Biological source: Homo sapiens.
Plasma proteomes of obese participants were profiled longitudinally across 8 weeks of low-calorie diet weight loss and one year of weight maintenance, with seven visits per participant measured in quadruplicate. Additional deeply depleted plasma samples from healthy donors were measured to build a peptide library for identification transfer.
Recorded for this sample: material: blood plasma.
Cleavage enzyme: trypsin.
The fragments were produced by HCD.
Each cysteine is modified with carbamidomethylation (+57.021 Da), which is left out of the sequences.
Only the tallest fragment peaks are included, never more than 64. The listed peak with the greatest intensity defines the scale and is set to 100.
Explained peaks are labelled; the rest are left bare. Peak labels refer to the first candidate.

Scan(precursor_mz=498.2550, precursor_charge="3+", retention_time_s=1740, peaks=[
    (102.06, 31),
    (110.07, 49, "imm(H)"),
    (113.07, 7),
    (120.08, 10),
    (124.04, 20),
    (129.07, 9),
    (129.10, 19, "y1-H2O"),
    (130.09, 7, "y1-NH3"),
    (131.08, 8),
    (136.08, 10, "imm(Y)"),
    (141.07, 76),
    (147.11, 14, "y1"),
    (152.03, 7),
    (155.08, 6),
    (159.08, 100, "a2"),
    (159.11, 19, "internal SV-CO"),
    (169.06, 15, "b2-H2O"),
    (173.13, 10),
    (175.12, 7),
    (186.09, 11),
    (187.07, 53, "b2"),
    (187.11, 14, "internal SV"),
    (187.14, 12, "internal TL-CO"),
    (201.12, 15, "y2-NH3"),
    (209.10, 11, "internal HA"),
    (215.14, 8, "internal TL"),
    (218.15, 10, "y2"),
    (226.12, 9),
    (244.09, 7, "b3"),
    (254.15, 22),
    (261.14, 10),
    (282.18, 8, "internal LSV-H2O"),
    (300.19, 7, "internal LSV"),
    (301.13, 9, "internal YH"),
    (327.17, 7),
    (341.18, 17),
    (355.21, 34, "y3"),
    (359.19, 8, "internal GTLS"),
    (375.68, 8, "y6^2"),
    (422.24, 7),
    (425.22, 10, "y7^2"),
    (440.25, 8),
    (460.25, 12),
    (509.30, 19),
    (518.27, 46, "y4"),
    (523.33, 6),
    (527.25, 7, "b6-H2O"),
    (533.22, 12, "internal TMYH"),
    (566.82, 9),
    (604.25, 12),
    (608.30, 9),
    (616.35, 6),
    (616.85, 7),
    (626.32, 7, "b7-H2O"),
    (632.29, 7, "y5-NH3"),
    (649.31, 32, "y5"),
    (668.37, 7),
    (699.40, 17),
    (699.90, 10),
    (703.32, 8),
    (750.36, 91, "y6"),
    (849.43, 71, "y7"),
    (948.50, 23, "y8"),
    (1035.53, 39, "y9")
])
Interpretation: GQ(+0.98)GTLSVVTMYHAK
How sure: almost certain
Molecular formula: C65H105N17O21S
Precursor error: +2.7 ppm
Matched intensity: 66%
Bonds covered: 11 of 13
Protein match: Complement C3 (C3, P01024)
Location: 1338-1351
Species: Homo sapiens
Precursor neutral mass: 1491.743 Da